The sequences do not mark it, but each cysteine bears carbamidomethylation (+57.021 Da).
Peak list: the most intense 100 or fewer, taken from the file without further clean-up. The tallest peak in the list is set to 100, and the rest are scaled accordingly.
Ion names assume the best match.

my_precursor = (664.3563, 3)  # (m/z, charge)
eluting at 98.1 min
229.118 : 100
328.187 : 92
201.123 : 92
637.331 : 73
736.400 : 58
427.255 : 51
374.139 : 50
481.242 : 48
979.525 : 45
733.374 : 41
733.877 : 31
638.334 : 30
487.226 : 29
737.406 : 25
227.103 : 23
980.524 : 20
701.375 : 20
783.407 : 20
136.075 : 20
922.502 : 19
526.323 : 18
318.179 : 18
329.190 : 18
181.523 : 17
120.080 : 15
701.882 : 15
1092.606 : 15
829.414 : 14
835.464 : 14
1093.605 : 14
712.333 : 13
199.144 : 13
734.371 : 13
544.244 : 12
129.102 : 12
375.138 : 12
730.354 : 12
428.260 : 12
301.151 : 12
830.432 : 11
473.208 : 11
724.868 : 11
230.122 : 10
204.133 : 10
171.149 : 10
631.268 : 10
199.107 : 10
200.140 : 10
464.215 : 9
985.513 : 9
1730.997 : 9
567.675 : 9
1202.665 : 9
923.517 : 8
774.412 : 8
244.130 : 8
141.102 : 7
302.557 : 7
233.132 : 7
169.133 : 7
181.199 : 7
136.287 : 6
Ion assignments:
129.102 → y1-H2O
136.075 → Y immonium
171.149 → internal VV-CO
199.107 → internal PE-CO
199.144 → internal VV
201.123 → a2
204.133 → y2
227.103 → internal PE
229.118 → b2
230.122 → b2 isotope
244.130 → internal GSV
301.151 → y3-NH3
318.179 → y3
328.187 → b3
329.190 → b3 isotope
374.139 → internal PEM[Oxidation]
427.255 → b4
428.260 → b4 isotope
464.215 → y4-NH3
473.208 → internal VPEM[Oxidation]
481.242 → y4
487.226 → internal PEM[Oxidation]I
526.323 → b5
544.244 → internal PEM[Oxidation]IG
637.331 → y6
638.334 → y6 isotope
701.375 → y14-CH4SO^2+
701.882 → y14-CH4SO^2+ isotope
724.868 → y14-NH3^2+
733.374 → y14^2+
733.877 → y14^2+ isotope
736.400 → y7
737.406 → y7 isotope
835.464 → y8
922.502 → y9
979.525 → y10
980.524 → y10 isotope
1092.606 → y11
1093.605 → y11 isotope
Assignment: DLVVVPEM[Oxidation]IGSVVGVYNGK
Match confidence: 0.99
Monoisotopic mass: 1990.0445 Da | Intensity explained: 82% | Backbone bonds with an ion: 13 of 18 | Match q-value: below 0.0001 | Protein match: Ribosomal protein RPS15 (TGRH88_024580, A0A7J6K8A0) | Residues: 87-105 | Protein's organism: Toxoplasma gondii | Precursor neutral mass: 1990.047 Da

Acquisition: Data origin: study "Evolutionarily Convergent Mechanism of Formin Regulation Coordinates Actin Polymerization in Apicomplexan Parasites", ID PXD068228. Species sampled: Toxoplasma gondii ME49. The protease used was trypsin. Instrument of acquisition: Orbitrap Eclipse.